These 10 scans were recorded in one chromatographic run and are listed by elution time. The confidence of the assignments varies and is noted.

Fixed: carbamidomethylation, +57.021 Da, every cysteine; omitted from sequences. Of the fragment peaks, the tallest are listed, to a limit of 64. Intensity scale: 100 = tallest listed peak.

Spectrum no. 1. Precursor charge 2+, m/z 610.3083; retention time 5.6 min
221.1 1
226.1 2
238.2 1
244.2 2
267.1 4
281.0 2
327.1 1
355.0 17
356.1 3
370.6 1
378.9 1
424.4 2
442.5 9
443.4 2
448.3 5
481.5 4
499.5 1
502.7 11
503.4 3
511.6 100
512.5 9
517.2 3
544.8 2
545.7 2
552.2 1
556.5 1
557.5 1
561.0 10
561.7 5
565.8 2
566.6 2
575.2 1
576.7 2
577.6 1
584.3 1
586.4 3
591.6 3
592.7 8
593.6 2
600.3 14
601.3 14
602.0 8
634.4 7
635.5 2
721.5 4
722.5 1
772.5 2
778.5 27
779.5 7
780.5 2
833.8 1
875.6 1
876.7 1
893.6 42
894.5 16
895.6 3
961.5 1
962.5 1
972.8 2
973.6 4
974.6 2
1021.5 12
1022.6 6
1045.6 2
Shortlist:
1. VVKDGSGECIR | 99%
Mods: only the fixed ones
From protein: OmpA family protein (RGQ30_08290, A0AA86J006)
Location: 45-55
Order not shown by the fragments: G7-E8, C9-R11
Ions assigned:
- y3+ +CIR, 448.3
- y5+ +GE, 634.4
- y6+ +S, 721.5
- y7+ +G, 778.5
- y8+ +D, 893.6
- y9+ +K, 1021.5
- y9++, 511.6
- y10++ +V, 561.0
- b4+, 442.5
- b6+ +GS, 586.4
- b8+ +GE, 772.5
- b5-H2O+, 481.5
- p-H2O++, 601.3
- b4+ M+1, 443.4
- y5+ M+1, 635.5
- y6+ M+1, 722.5
- y7+ M+1, 779.5
- y8+ M+1, 894.5
- y9+ M+1, 1022.6

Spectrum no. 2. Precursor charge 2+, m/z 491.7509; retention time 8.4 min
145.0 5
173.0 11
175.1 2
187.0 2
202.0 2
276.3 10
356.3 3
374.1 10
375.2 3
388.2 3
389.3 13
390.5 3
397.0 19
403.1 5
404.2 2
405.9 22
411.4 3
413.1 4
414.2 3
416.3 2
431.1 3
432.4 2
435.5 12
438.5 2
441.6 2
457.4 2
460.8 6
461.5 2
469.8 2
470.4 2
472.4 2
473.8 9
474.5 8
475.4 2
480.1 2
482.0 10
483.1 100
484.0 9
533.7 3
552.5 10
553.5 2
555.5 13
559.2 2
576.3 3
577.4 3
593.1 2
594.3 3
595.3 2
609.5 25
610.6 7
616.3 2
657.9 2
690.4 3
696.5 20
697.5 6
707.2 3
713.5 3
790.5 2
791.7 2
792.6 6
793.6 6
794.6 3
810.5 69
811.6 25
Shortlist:
1. TANSGYLTR | 98%
Mods: none
Order not shown by the fragments: T1-A2
Ions assigned:
- y1+ +R, 175.1
- y2+ +T, 276.3
- y3+ +L, 389.3
- y4+ +Y, 552.5
- y5+ +G, 609.5
- y6+ +S, 696.5
- y7+ +N, 810.5
- y7++, 405.9
- b6+, 594.3
- y7-H2O+, 792.6
- y7-NH3+, 793.6
- y7-H2O++, 397.0
- b4-H2O+, 356.3
- b6-H2O+, 576.3
- b6-NH3+, 577.4
- b7-NH3+, 690.4
- b8-H2O+, 790.5
- p-H2O++, 483.1
- y3+ M+1, 390.5
- y4+ M+1, 553.5
- b6+ M+1, 595.3
- y5+ M+1, 610.6
- y6+ M+1, 697.5
- y7-NH3+ M+1, 794.6
- y7+ M+1, 811.6

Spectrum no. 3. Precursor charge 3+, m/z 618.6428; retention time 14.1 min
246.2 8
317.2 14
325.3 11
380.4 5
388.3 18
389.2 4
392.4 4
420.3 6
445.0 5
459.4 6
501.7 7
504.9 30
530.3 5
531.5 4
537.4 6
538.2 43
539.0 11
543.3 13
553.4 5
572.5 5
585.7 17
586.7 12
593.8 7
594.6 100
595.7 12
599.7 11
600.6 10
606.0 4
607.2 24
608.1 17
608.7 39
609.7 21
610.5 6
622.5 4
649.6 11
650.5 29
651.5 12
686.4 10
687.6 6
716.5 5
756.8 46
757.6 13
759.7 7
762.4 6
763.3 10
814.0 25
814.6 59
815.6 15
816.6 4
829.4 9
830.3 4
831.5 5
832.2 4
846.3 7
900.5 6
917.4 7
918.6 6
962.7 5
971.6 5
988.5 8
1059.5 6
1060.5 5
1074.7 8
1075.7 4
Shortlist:
1. QVDPNIIGEEHYNVAR | 95%
Mods: none
From protein: ATP synthase subunit beta (atpD, A0AA86MJM3)
Location: 346-361
Order not shown by the fragments: Q1-V2, P4-I6, G8-E10, N13-V14, A15-R16
Ions assigned:
- y2+ +AR, 246.2
- y4+ +NV, 459.4
- y5+ +Y, 622.5
- y6++ +H, 380.4
- y9+ +GEE, 1074.7
- y9++, 538.2
- y10++ +I, 594.6
- y13++ +PNI, 756.8
- y13+++, 504.9
- y14++ +D, 814.0
- y14+++, 543.3
- b7-H2O+, 762.4
- b7-NH3+, 763.3
- y9+ M+1, 1075.7

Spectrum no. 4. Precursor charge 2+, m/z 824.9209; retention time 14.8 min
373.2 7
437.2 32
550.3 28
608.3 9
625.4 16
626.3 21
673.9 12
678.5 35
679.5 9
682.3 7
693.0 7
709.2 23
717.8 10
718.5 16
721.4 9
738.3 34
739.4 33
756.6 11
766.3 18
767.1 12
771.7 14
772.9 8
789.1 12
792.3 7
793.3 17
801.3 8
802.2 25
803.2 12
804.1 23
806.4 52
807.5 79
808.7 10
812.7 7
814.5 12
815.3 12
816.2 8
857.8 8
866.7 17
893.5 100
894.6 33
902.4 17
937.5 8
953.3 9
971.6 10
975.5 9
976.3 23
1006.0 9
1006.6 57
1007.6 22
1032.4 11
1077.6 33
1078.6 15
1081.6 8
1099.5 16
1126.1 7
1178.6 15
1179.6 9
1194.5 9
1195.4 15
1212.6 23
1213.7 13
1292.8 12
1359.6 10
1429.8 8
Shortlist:
1. TLAANTALSQQIM[+15.9949]DR | 99%
Mods: oxidation on M13
From protein: Fe(3+) ABC transporter substrate-binding protein (RGQ30_22990, A0AA86J1R9)
Location: 305-319
Order not shown by the fragments: T1-L2, D14-R15
Ions assigned:
- y3+ +M[+15.9949]DR, 437.2
- y4+ +I, 550.3
- y5+ +Q, 678.5
- y6+ +Q, 806.4
- y7+ +S, 893.5
- y8+ +L, 1006.6
- y9+ +A, 1077.6
- y10+ +T, 1178.6
- y11+ +N, 1292.8
- y12++ +A, 682.3
- y13++ +A, 717.8
- b8+, 756.6
- b10+ +SQ, 971.6
- b11+ +Q, 1099.5
- b12+ +I, 1212.6
- b13+ +M[+15.9949], 1359.6
- b7-H2O+, 625.4
- b7-NH3+, 626.3
- b8-H2O+, 738.3
- b11-H2O+, 1081.6
- y5+ M+1, 679.5
- y7+ M+1, 894.6
- y8+ M+1, 1007.6
- y9+ M+1, 1078.6
- y10+ M+1, 1179.6
- b12+ M+1, 1213.7

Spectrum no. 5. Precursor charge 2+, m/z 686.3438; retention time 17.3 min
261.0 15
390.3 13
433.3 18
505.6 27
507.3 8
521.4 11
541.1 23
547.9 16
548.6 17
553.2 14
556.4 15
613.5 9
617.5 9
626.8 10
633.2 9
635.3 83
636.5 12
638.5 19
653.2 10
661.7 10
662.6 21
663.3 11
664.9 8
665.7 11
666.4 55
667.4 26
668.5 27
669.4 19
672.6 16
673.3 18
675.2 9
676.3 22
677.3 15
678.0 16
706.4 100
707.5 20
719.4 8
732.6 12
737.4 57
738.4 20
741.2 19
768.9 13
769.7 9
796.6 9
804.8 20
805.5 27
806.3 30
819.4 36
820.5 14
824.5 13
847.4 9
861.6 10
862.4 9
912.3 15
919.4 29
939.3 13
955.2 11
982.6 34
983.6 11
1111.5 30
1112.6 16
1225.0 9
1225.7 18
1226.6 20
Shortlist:
1. FLEYLASDSAQK | 99%
Mods: none
From protein: Fe(3+) ABC transporter substrate-binding protein (RGQ30_22990, A0AA86J1R9)
Location: 257-268
Order not shown by the fragments: F1-L2, S9-Q11
Ions assigned:
- y4+, 433.3
- y6+ +SD, 635.3
- y7+ +A, 706.4
- y8+ +L, 819.4
- y9+ +Y, 982.6
- y10+ +E, 1111.5
- y10++, 556.4
- b3+ +FLE, 390.3
- b4+ +Y, 553.2
- b5+ +L, 666.4
- b6+ +A, 737.4
- b7+ +S, 824.5
- b11+, 1225.7
- b6-H2O+, 719.4
- a5+, 638.5
- y6+ M+1, 636.5
- b5+ M+1, 667.4
- y7+ M+1, 707.5
- b6+ M+1, 738.4
- y8+ M+1, 820.5
- y9+ M+1, 983.6
- y10+ M+1, 1112.6

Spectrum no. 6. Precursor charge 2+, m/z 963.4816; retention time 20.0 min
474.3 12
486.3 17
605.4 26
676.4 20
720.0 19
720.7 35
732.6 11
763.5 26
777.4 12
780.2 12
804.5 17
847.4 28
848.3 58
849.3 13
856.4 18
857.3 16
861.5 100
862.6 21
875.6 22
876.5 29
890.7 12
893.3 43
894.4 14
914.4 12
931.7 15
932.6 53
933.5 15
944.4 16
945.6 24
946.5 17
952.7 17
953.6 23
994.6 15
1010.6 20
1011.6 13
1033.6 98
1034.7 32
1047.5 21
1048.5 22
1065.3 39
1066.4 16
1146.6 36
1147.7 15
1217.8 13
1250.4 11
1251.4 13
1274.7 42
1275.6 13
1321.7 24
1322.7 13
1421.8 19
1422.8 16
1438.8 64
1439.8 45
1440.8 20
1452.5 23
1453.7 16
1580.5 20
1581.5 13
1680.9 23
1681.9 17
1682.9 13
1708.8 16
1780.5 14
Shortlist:
1. GYVNAFGAITAGQAMQQAK | 99%
Mods: none
From protein: Isocitrate lyase (aceA, A0AA86JEN7)
Location: 65-83
Order not shown by the fragments: G1-A5, A18-K19
Ions assigned:
- y4+, 474.3
- y5+ +M, 605.4
- y6+ +A, 676.4
- y7+ +Q, 804.5
- y8+ +G, 861.5
- y9+ +A, 932.6
- y10+ +T, 1033.6
- y11+ +I, 1146.6
- y12+ +A, 1217.8
- y13+ +G, 1274.7
- y14+ +F, 1421.8
- b8+, 780.2
- b9+ +I, 893.3
- b10+ +T, 994.6
- b11+ +A, 1065.3
- b14+ +GQA, 1321.7
- b17+ +MQQ, 1708.8
- b8-NH3+, 763.5
- b9-NH3+, 876.5
- b11-H2O+, 1047.5
- b11-NH3+, 1048.5
- y8+ M+1, 862.6
- b9+ M+1, 894.4
- y9+ M+1, 933.5
- y10+ M+1, 1034.7
- b11+ M+1, 1066.4
- y11+ M+1, 1147.7
- y13+ M+1, 1275.6
- b14+ M+1, 1322.7
- y14+ M+1, 1422.8

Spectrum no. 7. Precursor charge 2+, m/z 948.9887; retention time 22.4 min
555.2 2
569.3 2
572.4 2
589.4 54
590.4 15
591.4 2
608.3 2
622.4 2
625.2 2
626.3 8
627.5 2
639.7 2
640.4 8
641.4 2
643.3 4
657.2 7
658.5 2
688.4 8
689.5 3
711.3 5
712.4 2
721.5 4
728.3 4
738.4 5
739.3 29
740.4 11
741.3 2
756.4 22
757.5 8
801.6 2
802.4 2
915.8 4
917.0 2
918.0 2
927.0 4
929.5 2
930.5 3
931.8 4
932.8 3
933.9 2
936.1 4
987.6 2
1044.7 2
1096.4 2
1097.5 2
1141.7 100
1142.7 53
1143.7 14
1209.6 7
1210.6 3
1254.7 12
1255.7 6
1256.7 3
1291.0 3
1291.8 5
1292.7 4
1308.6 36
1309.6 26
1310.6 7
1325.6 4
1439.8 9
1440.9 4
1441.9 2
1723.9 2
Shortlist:
1. MGVAVNALPGGEIVPAMDR | 99%
Mods: none
From protein: TRAP transporter substrate-binding protein (RGQ30_18050, A0AA86J387)
Location: 197-215
Order not shown by the fragments: M1-V5, P15-R19
Ions assigned:
- y5+, 589.4
- y6+ +V, 688.4
- y7+ +I, 801.6
- y8+ +E, 930.5
- y10+ +GG, 1044.7
- y11+ +P, 1141.7
- y12+ +L, 1254.7
- y13+ +A, 1325.6
- y14+ +N, 1439.8
- b7+, 643.3
- b8+ +L, 756.4
- b13+, 1209.6
- b7-NH3+, 626.3
- b8-H2O+, 738.4
- b8-NH3+, 739.3
- b14-NH3+, 1291.8
- y5+ M+1, 590.4
- y6+ M+1, 689.5
- b8-NH3+ M+1, 740.4
- b8+ M+1, 757.5
- y11+ M+1, 1142.7
- b13+ M+1, 1210.6
- y12+ M+1, 1255.7
- b14-NH3+ M+1, 1292.7
- y14+ M+1, 1440.9

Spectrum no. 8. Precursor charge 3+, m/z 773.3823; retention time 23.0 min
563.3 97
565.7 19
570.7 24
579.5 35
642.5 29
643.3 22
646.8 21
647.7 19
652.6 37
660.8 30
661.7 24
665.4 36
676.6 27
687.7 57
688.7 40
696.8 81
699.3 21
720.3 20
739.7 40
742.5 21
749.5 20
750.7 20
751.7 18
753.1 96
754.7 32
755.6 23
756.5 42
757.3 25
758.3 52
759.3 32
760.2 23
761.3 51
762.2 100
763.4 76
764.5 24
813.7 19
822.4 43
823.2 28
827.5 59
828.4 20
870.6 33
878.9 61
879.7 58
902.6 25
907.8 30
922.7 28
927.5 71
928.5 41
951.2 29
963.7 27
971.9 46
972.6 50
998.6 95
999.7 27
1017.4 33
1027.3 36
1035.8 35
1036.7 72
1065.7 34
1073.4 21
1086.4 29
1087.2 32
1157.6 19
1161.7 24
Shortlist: not identified

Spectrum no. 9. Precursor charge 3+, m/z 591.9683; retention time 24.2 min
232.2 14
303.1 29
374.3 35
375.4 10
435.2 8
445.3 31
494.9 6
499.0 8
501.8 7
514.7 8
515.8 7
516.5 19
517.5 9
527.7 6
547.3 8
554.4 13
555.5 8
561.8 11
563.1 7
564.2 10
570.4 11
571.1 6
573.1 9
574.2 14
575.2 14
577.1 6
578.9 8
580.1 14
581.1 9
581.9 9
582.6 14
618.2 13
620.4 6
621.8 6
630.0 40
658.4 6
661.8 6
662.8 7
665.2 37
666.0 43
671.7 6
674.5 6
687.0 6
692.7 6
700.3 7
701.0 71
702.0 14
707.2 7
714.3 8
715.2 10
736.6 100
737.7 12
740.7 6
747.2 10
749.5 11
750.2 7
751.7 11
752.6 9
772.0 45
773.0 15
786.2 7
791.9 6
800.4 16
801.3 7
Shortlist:
1. VNDFAAEVAAQAAAAAAGR | 99%
Mods: none
From protein: Elongation factor Ts (tsf, A0AA86J0W0)
Location: 278-296
Order not shown by the fragments: V1-A5, V8-A10
Ions assigned:
- y2+ +GR, 232.2
- y3+ +A, 303.1
- y4+ +A, 374.3
- y5+ +A, 445.3
- y6+ +A, 516.5
- y8+ +AA, 658.4
- y12++, 514.7
- y13++ +E, 578.9
- b5+, 547.3
- b6+ +A, 618.2
- b7+ +E, 747.2
- b10++ +VAA, 494.9
- b13++ +QAA, 630.0
- b14++ +A, 665.2
- b15++ +A, 701.0
- b16++ +A, 736.6
- b17++ +A, 772.0
- b18++ +G, 800.4
- y4+ M+1, 375.4
- y6+ M+1, 517.5

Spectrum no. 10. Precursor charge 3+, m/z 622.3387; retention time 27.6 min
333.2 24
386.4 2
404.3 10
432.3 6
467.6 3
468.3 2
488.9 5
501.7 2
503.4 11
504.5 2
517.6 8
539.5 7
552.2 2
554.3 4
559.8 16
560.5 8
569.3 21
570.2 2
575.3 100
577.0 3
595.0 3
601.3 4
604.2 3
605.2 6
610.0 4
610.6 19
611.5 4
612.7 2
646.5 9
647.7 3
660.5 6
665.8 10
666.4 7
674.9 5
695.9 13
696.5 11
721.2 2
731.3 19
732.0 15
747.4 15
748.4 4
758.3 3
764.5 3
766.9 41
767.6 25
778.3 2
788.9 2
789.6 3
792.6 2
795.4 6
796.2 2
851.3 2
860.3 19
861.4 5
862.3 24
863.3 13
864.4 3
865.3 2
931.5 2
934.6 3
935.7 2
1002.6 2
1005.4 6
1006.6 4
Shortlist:
1. AAPANEPLVAAITELAGEK | 99%
Mods: none
From protein: Polyribonucleotide nucleotidyltransferase (pnp, A0AA86J2D5)
Location: 235-253
Order not shown by the fragments: P3-E6, P7-L8, E14-L15, G17-K19
Ions assigned:
- y3+ +GEK, 333.2
- y4+ +A, 404.3
- y6+ +EL, 646.5
- y7+ +T, 747.4
- y9+ +AI, 931.5
- y10+ +A, 1002.6
- y17++, 862.3
- b6+, 554.3
- b8+ +PL, 764.5
- b10+ +VA, 934.6
- b11++ +A, 503.4
- b12++ +I, 559.8
- b13++ +T, 610.6
- b15++ +EL, 731.3
- b16++ +A, 766.9
- b14-H2O++, 665.8
- b18++ or y8+, 860.3
- y6+ M+1, 647.7
- y7+ M+1, 748.4
- b10+ M+1, 935.7

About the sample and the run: Microbial isolates from water of two industrial radionuclide storage pools were cultured and identified by tandem mass spectrometry proteotyping (phylopeptidomics). Each isolate proteome was analysed to determine its taxonomy, with no experimental comparison between conditions. Digestion was done with trypsin. Recorded on LTQ Orbitrap. Fragment m/z values are accurate only to about 0.5.